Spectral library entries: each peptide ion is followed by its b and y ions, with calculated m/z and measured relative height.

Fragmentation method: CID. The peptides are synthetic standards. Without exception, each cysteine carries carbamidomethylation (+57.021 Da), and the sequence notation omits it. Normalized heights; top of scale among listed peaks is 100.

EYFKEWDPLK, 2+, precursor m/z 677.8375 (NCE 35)
357.2496 / 100% y(3)
998.4254 / 96% b(7)
787.3985 / 28% y(6)
613.3162 / 20% y(9)++
531.7845 / 19% y(8)++
658.3559 / 17% y(5)
915.4935 / 17% y(7)
1062.5619 / 12% y(8)
1208.5623 / 10% b(9)
472.2766 / 7% y(4)
697.3192 / 7% b(5)
883.3985 / 5% b(6)
293.1132 / 4% b(2)
440.1816 / 4% b(3)
568.2766 / 3% b(4)
260.1969 / 3% y(2)
458.2504 / 2% y(7)++
1095.4781 / 1% b(8)
1225.6252 / 1% y(9)
394.2029 / 1% y(6)++
548.2427 / 1% b(8)++
442.2029 / 1% b(6)++
604.7848 / 1% b(9)++

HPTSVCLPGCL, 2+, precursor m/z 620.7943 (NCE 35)
795.3818 / 100% b(7)
446.2068 / 94% y(4)
555.2469 / 46% b(10)++
559.2908 / 6% y(5)
682.2977 / 5% b(6)
719.3215 / 5% y(6)
522.2671 / 4% b(5)
949.4560 / 3% b(9)
292.1326 / 2% y(2)
892.4346 / 1% b(8)
1109.4867 / 1% b(10)
235.1190 / 1% b(2)
1006.4696 / 1% y(9)
349.1540 / 1% y(3)
818.3899 / 1% y(7)
475.2317 / 1% b(9)++
423.1987 / 1% b(4)
905.4219 / 1% y(8)
398.1945 / 1% b(7)++
336.1666 / 1% b(3)
1103.5223 / 1% y(10)

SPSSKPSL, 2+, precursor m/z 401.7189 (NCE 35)
358.2029 / 100% y(7)++
618.3457 / 89% y(6)
185.0921 / 56% b(2)
531.3137 / 23% y(5)
316.1867 / 10% y(3)
309.6765 / 9% y(6)++
444.2816 / 9% y(4)
487.2511 / 6% b(5)
671.3359 / 5% b(7)
272.1241 / 4% b(3)
715.3985 / 4% y(7)
336.1716 / 3% b(7)++
132.1019 / 2% y(1)
219.1339 / 2% y(2)
584.3038 / 1% b(6)
292.6556 / 1% b(6)++
244.1292 / 1% b(5)++
266.1605 / 1% y(5)++

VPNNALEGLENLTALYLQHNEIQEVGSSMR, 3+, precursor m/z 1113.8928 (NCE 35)
1422.7135 / 100% y(25)++
1386.6431 / 33% y(12)
1249.5841 / 32% y(11)
1038.5126 / 29% y(18)++
537.2449 / 21% y(5)
893.4146 / 19% y(8)
1135.5413 / 16% y(10)
1514.7017 / 16% y(13)
636.3134 / 15% y(6)
1006.4986 / 14% y(9)
987.9887 / 13% y(17)++
1627.7856 / 12% y(14)
765.3560 / 12% y(7)
895.9282 / 11% y(15)++
738.3781 / 10% b(7)
1790.8490 / 9% y(15)
693.8251 / 9% y(12)++
814.3965 / 8% y(14)++
1037.5262 / 7% b(10)
1103.0686 / 7% b(20)++
496.2514 / 6% b(5)
1264.6532 / 6% b(12)
609.3355 / 6% b(6)
1167.5898 / 6% b(21)++
908.4836 / 5% b(9)
1352.6825 / 5% b(24)++
1095.0546 / 4% y(19)++
1151.5691 / 4% b(11)
1903.9331 / 4% y(16)
480.2235 / 4% y(4)
1549.8220 / 3% b(15)
1402.2167 / 3% b(25)++
795.3995 / 3% b(8)
1517.7594 / 3% b(28)++
1436.7380 / 3% b(14)
1974.9702 / 2% y(17)
1288.1611 / 2% b(23)++
1954.0281 / 2% b(18)
425.2143 / 2% b(4)
1224.1318 / 2% b(22)++
1046.0471 / 2% b(19)++
1620.8013 / 2% y(29)++
393.1915 / 2% y(3)
1825.9695 / 1% b(17)
1712.8854 / 1% b(16)
625.2957 / 1% y(11)++
757.8544 / 1% y(13)++
1430.7274 / 1% b(26)++
568.2742 / 1% y(10)++
447.2109 / 1% y(8)++
1474.2434 / 1% b(27)++
383.1816 / 1% y(7)++
311.1714 / 1% b(3)

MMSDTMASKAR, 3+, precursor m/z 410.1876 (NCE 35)
483.7373 / 100% y(9)++
549.2575 / 38% y(10)++
263.0883 / 8% b(2)
382.7078 / 5% y(7)++
440.2213 / 2% y(8)++
532.3202 / 1% y(5)
566.1949 / 1% b(5)
461.2831 / 1% y(4)
175.1190 / 1% y(1)
246.1561 / 1% y(2)
492.2034 / 1% b(9)++
465.1472 / 1% b(4)
350.1203 / 1% b(3)
374.2510 / 1% y(3)
332.1840 / 1% y(6)++
266.6637 / 1% y(5)++
231.1452 / 1% y(4)++
663.3607 / 1% y(6)
764.4083 / 1% y(7)
697.2354 / 1% b(6)
768.2725 / 1% b(7)
966.4673 / 1% y(9)
879.4353 / 1% y(8)

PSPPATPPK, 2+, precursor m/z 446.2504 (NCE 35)
354.2080 / 100% y(7)++
707.4086 / 43% y(7)
185.0921 / 13% b(2)
610.3559 / 6% y(6)
341.2183 / 3% y(3)
794.4407 / 3% y(8)
551.2824 / 2% b(6)
397.7240 / 2% y(8)++
244.1656 / 1% y(2)
513.3031 / 1% y(5)
305.6816 / 1% y(6)++
648.3351 / 1% b(7)
147.1128 / 1% y(1)
379.1976 / 1% b(4)
282.1448 / 1% b(3)
745.3879 / 1% b(8)
221.6366 / 1% y(4)++
442.2660 / 1% y(4)

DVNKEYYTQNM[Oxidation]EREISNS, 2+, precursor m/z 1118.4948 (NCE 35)
1065.9735 / 100% b(17)++
1060.9813 / 93% y(17)++
965.4360 / 84% b(15)++
1324.5797 / 70% y(11)
1487.6431 / 55% y(12)
1650.7064 / 51% y(13)
1011.4471 / 43% y(16)++
1095.4735 / 42% y(9)
705.3526 / 40% y(6)
954.4257 / 37% y(15)++
586.2831 / 35% b(5)
749.3464 / 34% b(6)
912.4098 / 33% b(7)
1779.7490 / 30% y(14)
1223.5321 / 26% y(10)
908.8940 / 24% b(14)++
1013.4575 / 23% b(8)
1008.9520 / 21% b(16)++
834.3952 / 20% y(7)
981.4306 / 19% y(8)
844.3727 / 14% b(13)++
1141.5160 / 13% b(9)
1531.6370 / 13% b(12)
457.2405 / 11% b(4)
1255.5590 / 8% b(10)
1687.7380 / 5% b(13)
890.3782 / 4% y(14)++
825.8569 / 4% y(13)++
1402.5944 / 4% b(11)
662.7935 / 3% y(11)++
329.1456 / 3% b(3)
1816.7806 / 2% b(14)
1929.8647 / 2% b(15)
549.2515 / 2% y(5)
612.2697 / 2% y(10)++
766.3221 / 2% b(12)++
420.2089 / 2% y(4)
571.2617 / 1% b(9)++
628.2831 / 1% b(10)++
1907.8440 / 1% y(15)
548.2404 / 1% y(9)++

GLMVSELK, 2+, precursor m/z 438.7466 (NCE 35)
706.3804 / 100% y(6)
575.3399 / 75% y(5)
353.6938 / 49% y(6)++
476.2715 / 37% y(4)
302.1533 / 22% b(3)
401.2217 / 22% b(4)
171.1128 / 19% b(2)
730.3804 / 8% b(7)
410.2359 / 8% y(7)++
260.1969 / 7% y(2)
389.2395 / 6% y(3)
488.2537 / 5% b(5)
147.1128 / 4% y(1)
617.2963 / 3% b(6)
819.4645 / 1% y(7)
288.1736 / 1% y(5)++

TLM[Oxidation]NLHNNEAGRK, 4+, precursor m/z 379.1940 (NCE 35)
433.8789 / 100% y(11)+++
471.5736 / 33% y(12)+++
187.4432 / 20% y(5)+++
216.1399 / 10% y(4)++
363.6838 / 9% b(6)++
519.7756 / 7% y(9)++
215.1390 / 6% b(2)
346.8528 / 4% y(9)+++
360.2354 / 4% y(3)
542.2480 / 4% b(9)++
463.2336 / 4% y(8)++
431.2725 / 3% y(4)
394.7041 / 3% y(7)++
576.7971 / 2% y(10)++
477.7267 / 2% b(8)++
420.7053 / 2% b(7)++
362.1744 / 2% b(3)
337.6826 / 1% y(6)++
303.2139 / 1% y(2)
476.2173 / 1% b(4)
577.7666 / 1% b(10)++
309.1581 / 1% y(8)+++
650.3148 / 1% y(11)++
180.6213 / 1% y(3)++
147.1128 / 1% y(1)
560.3151 / 1% y(5)
280.6612 / 1% y(5)++
225.4575 / 1% y(6)+++
263.4718 / 1% y(7)+++
589.3014 / 1% b(5)
152.1106 / 1% y(2)++
144.4290 / 1% y(4)+++
840.4033 / 1% b(7)
706.8568 / 1% y(12)++
954.4462 / 1% b(8)
726.3604 / 1% b(6)

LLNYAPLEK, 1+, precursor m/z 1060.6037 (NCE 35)
486.2922 / 100% y(4)
834.4356 / 16% y(7)
557.3293 / 16% y(5)
720.3926 / 10% y(6)
914.4982 / 9% b(8)
575.3188 / 6% b(5)
785.4556 / 3% b(7)
672.3715 / 2% b(6)
389.2395 / 2% y(3)
947.5197 / 2% y(8)
504.2816 / 1% b(4)
341.2183 / 1% b(3)

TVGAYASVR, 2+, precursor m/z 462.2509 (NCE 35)
723.3784 / 100% y(7)
201.1234 / 24% b(2)
595.3198 / 18% y(5)
432.2565 / 8% y(4)
329.1819 / 7% b(4)
361.2194 / 4% y(3)
492.2453 / 3% b(5)
258.1448 / 3% b(3)
666.3569 / 2% y(6)
362.1928 / 2% y(7)++
411.7271 / 1% y(8)++
563.2824 / 1% b(6)
274.1874 / 1% y(2)
175.1190 / 1% y(1)
298.1635 / 1% y(5)++
650.3144 / 1% b(7)
749.3828 / 1% b(8)
822.4468 / 1% y(8)
333.6821 / 1% y(6)++
216.6319 / 1% y(4)++

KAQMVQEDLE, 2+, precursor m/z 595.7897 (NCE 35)
1043.5190 / 100% b(9)
522.2631 / 99% b(9)++
558.3068 / 87% b(5)
633.2726 / 68% y(5)
930.4349 / 51% b(8)
686.3654 / 42% b(6)
505.2140 / 31% y(4)
465.7211 / 22% b(8)++
815.4080 / 21% b(7)
459.2384 / 20% b(4)
732.3410 / 15% y(6)
261.1445 / 15% y(2)
863.3815 / 14% y(7)
328.1979 / 10% b(3)
376.1714 / 7% y(3)
991.4401 / 4% y(8)
200.1394 / 2% b(2)
1062.4772 / 1% y(9)
408.2076 / 1% b(7)++

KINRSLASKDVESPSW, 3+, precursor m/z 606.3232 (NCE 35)
806.9363 / 100% b(15)++
714.8939 / 62% b(13)++
844.9338 / 35% y(15)++
671.3779 / 29% b(12)++
763.4203 / 27% b(14)++
389.1819 / 25% y(3)
205.0972 / 14% y(1)
476.2140 / 12% y(4)
788.3917 / 11% y(14)++
292.1292 / 11% y(2)
557.3224 / 10% b(10)++
783.4835 / 6% b(7)
499.8089 / 5% b(9)++
704.3250 / 4% y(6)
712.4464 / 3% b(6)
392.2454 / 3% b(7)++
870.5156 / 2% b(8)
356.7269 / 2% b(6)++
517.7431 / 2% y(9)++
1034.4789 / 2% y(9)
1105.5160 / 1% y(10)
435.7614 / 1% b(8)++
512.3303 / 1% b(4)
819.3519 / 1% y(7)
998.6105 / 1% b(9)
1113.6375 / 1% b(10)
653.3197 / 1% y(12)++
947.4469 / 1% y(8)
731.3702 / 1% y(13)++
553.2617 / 1% y(10)++
242.1863 / 1% b(2)
1212.7059 / 1% b(11)
300.1848 / 1% b(5)++
1341.7485 / 1% b(12)
606.8566 / 1% b(11)++
356.2292 / 1% b(3)
1218.6001 / 1% y(11)
1428.7805 / 1% b(13)